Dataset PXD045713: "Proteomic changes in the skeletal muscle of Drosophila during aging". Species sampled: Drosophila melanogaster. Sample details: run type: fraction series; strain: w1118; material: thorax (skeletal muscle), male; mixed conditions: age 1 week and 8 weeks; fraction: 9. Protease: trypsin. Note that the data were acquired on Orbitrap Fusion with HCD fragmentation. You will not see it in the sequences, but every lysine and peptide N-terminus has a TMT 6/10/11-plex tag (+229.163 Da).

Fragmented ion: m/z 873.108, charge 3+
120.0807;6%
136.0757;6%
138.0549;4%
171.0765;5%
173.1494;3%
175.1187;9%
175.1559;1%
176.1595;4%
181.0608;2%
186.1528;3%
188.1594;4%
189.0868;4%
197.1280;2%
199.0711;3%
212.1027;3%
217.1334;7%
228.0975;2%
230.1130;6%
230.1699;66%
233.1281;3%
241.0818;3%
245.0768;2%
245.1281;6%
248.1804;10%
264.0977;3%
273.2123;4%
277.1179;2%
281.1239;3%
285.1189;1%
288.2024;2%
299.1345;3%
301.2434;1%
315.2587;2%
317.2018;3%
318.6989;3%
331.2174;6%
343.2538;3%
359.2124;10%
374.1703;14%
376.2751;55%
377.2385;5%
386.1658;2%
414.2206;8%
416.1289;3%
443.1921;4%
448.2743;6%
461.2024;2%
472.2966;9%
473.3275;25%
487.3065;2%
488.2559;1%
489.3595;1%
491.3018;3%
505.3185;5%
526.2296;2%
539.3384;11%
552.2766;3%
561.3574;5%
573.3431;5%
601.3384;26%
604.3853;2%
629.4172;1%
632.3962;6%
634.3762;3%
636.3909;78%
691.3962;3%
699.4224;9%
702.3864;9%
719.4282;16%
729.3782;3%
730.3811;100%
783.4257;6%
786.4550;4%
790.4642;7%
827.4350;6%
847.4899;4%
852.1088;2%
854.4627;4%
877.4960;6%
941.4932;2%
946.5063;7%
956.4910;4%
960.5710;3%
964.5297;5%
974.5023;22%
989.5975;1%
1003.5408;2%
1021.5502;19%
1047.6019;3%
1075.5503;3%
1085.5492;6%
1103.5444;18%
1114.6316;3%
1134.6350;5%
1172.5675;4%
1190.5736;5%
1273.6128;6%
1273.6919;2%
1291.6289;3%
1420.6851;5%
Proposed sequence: ELEEPFESTQIGSSAM(ox)PYK [0.99]
PTMs: oxidation on M16
Formula: C110[13C]8H183N23[15N]2O39S
Bonds covered: 16 of 18
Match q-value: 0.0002
Protein: Adenylosuccinate lyase (Adsl, Q95SP9)
Location: 272-290
Species: Drosophila melanogaster
Measured neutral mass: 2616.302 Da
Residues the ladder does not order: Q10-I11, G12-S13
Fragment ions:
Imm-F: 120.0807
Imm-Y: 136.0757
int. ST-H2O: 171.0765
int. ST: 189.0868
int. TQ-H2O: 212.1027
int. PF-CO: 217.1334
int. TQ: 230.1130
cleaved tag: 230.1699
int. PF: 245.1281
int. FE: 277.1179
y3(2+): 318.6989
a1: 331.2174
b1: 359.2124
int. EPF: 374.1703
y1: 376.2751
int. PFES: 461.2024
b2: 472.2966
y2: 539.3384
a3: 573.3431
b3: 601.3384
y3: 636.3909
a4: 702.3864
y4-CH4SO: 719.4282
b4: 730.3811
y4: 783.4257
y5-CH4SO: 790.4642
b5: 827.4350
y5: 854.4627
y6-CH4SO: 877.4960
y6: 941.4932
a6: 946.5063
b6-H2O: 956.4910
y7-CH4SO: 964.5297
b6: 974.5023
y8-CH4SO: 1021.5502
a7: 1075.5503
y8: 1085.5492
b7: 1103.5444
y9-CH4SO: 1134.6350
b8-H2O: 1172.5675
b8: 1190.5736
b9-H2O: 1273.6128
b9: 1291.6289